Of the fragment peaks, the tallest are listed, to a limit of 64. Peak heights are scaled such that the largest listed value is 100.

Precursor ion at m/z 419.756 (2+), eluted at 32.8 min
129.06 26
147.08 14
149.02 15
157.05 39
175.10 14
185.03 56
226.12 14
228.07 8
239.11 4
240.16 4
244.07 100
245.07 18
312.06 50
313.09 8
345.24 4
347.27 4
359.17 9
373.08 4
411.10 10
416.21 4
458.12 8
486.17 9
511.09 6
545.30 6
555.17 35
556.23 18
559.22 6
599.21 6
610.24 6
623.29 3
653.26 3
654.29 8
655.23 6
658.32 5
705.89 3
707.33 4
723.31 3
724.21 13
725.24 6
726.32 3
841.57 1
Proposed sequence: LAVPVDPK
P(correct): 99%
Alternative assignments: n/a
Measured neutral mass: 837.497 Da
Order not shown by the fragments: L1-A2
Fragment matches: 129.06 y1-H2O, 147.08 y1, 157.05 a2, 185.03 b2, 226.12 y2-H2O, 244.07 y2, 359.17 y3, 458.12 y4, 555.17 y5, 654.29 y6, 707.33 y7-H2O

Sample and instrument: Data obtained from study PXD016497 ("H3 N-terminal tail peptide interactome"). Sample species: Xenopus laevis. The study asks why the histone variant H3.3, and in particular its serine 31, is required for Xenopus gastrulation. Biotinylated H3.3 N-terminal tail peptides (wild type, S31A, phospho-mimic S31D) were used as baits in pull-downs from interphase or mitotic Xenopus egg extracts to identify proteins attracted or repelled by the S31 change. Sample conditions: material: egg extract; extract: biotinylated H3.3 N-terminal tail peptide pull-down, streptavidin beads. Protease: trypsin. Acquisition details: instrument Orbitrap Fusion, fragmentation HCD. Expect fragment mass errors of up to 0.5 m/z.